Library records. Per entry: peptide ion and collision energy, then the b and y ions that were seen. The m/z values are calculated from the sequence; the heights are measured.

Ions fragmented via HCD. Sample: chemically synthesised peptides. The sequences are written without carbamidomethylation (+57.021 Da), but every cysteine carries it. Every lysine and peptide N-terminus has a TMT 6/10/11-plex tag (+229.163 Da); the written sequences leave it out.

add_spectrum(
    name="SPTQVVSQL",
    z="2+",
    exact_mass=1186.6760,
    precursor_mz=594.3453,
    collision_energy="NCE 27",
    data=[(132.102, 1, "y1"), (260.160, 18, "y2"), (347.193, 34, "y3"), (446.261, 6, "y4"), (515.303, 5, "b3"), (643.361, 61, "b4"), (742.430, 95, "b5"), (841.498, 100, "b6"), (928.530, 33, "b7"), (1056.589, 3, "b8")]
)

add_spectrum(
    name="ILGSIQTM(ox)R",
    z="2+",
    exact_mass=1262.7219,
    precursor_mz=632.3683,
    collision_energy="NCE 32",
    data=[(175.119, 47, "y1"), (343.254, 100, "b1"), (423.202, 3, "y3"), (456.338, 43, "b2"), (513.360, 11, "b3"), (713.476, 47, "b5"), (808.398, 20, "y7"), (841.534, 46, "b6"), (921.482, 34, "y8"), (942.582, 26, "b7"), (1089.618, 4, "b8")]
)

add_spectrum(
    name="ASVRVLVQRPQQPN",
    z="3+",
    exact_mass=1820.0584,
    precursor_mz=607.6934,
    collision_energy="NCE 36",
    data=[(133.061, 14, "y1"), (230.114, 100, "y2"), (301.207, 7, "b1"), (322.208, 48, "b4^2+"), (371.742, 7, "b5^2+"), (388.239, 7, "b2"), (428.284, 10, "b6^2+"), (477.819, 17, "b7^2+"), (487.308, 10, "b3"), (541.848, 21, "b8^2+"), (583.283, 7, "y5"), (619.898, 10, "b9^2+"), (668.425, 7, "b10^2+"), (732.454, 14, "b11^2+"), (739.385, 3, "y6"), (867.443, 3, "y7"), (966.512, 3, "y8"), (1079.596, 3, "y9"), (1178.664, 3, "y10")]
)

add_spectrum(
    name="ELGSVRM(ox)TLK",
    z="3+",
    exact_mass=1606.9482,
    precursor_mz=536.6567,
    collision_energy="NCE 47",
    data=[(359.213, 63, "b1"), (376.276, 84, "y1"), (436.264, 20, "b6^2+"), (472.297, 28, "b2"), (489.360, 100, "y2"), (529.318, 47, "b3"), (590.407, 32, "y3"), (616.350, 85, "b4"), (715.419, 29, "b5")]
)

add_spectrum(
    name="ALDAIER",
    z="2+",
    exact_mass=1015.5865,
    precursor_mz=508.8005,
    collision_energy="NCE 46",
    data=[(175.119, 91, "y1"), (301.207, 26, "b1"), (304.162, 7, "y2"), (414.291, 12, "b2"), (417.246, 4, "y3"), (488.283, 42, "y4"), (529.318, 100, "b3"), (600.355, 37, "b4"), (603.310, 3, "y5"), (713.440, 5, "b5"), (716.394, 3, "y6")]
)

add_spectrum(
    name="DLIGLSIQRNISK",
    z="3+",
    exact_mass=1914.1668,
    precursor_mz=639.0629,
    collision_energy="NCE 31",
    data=[(345.197, 72, "b1"), (376.276, 44, "y1"), (458.281, 28, "b2"), (463.308, 84, "y2"), (487.801, 16, "y6^2+"), (571.365, 36, "b3"), (576.392, 28, "y3"), (587.859, 12, "y8^2+"), (613.377, 56, "b9^2+"), (628.387, 28, "b4"), (644.401, 12, "y9^2+"), (672.912, 88, "y10^2+"), (690.435, 60, "y4"), (726.940, 16, "b11^2+"), (729.454, 56, "y11^2+"), (741.471, 40, "b5"), (770.456, 16, "b12^2+"), (785.996, 100, "y12^2+"), (828.503, 48, "b6"), (941.587, 28, "b7"), (1069.646, 12, "b8")]
)

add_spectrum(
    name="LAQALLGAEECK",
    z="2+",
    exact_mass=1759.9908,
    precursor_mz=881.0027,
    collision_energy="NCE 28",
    data=[(343.254, 59, "b1"), (376.276, 100, "y1"), (414.291, 27, "b2"), (536.306, 23, "y2"), (542.350, 36, "b3"), (613.387, 26, "b4"), (665.349, 26, "y3"), (726.471, 41, "b5"), (794.392, 16, "y4"), (839.555, 56, "b6"), (865.429, 28, "y5"), (896.577, 16, "b7"), (922.450, 85, "y6"), (1035.534, 37, "y7"), (1148.618, 16, "y8"), (1219.655, 21, "y9"), (1385.730, 17, "b11"), (1418.751, 21, "y11")]
)